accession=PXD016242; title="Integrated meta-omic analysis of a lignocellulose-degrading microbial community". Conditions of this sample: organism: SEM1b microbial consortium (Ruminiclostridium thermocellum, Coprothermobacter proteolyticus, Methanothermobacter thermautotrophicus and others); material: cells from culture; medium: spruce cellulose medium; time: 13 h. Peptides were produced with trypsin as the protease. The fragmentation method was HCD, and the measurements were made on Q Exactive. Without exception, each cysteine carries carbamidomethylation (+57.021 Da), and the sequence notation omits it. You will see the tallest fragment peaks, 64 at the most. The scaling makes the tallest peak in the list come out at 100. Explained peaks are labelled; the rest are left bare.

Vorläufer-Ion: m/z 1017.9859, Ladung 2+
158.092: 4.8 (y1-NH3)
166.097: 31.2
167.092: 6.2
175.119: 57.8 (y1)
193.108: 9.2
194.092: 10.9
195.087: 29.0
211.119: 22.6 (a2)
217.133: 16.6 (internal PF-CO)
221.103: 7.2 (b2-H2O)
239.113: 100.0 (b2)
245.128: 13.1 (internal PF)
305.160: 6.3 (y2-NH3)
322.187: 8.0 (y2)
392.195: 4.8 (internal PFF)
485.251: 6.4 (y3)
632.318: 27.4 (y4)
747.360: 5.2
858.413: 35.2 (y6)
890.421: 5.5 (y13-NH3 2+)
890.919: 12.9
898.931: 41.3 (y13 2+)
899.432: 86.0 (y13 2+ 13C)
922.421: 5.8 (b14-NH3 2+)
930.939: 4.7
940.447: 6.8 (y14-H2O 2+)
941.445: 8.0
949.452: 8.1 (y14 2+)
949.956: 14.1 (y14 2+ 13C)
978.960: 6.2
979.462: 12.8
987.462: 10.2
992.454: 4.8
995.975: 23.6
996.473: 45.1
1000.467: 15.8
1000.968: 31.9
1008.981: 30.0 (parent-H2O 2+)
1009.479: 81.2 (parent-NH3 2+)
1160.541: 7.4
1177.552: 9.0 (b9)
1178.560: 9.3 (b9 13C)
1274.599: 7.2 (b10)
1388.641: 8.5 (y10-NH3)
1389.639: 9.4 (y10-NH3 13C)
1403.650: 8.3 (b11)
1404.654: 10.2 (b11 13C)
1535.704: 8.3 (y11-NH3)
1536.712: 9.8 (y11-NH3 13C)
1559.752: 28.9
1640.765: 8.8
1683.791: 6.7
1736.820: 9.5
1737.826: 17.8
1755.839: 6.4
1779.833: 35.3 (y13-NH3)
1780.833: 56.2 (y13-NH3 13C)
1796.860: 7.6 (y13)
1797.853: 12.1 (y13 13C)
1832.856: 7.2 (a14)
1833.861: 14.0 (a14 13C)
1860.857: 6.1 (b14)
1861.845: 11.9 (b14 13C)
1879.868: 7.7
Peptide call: HTPFFNNYRPQ[Deamidated]FYFR, probable
Elemental formula: C99H127N25O23 | Intensity explained: 69% | Bond coverage: 8 of 14 | Source protein: Elongation factor Tu (tuf, A3DJ00) | Residues: 326-340 | Protein's organism: Acetivibrio thermocellus | Order not shown by the fragments: P3-R9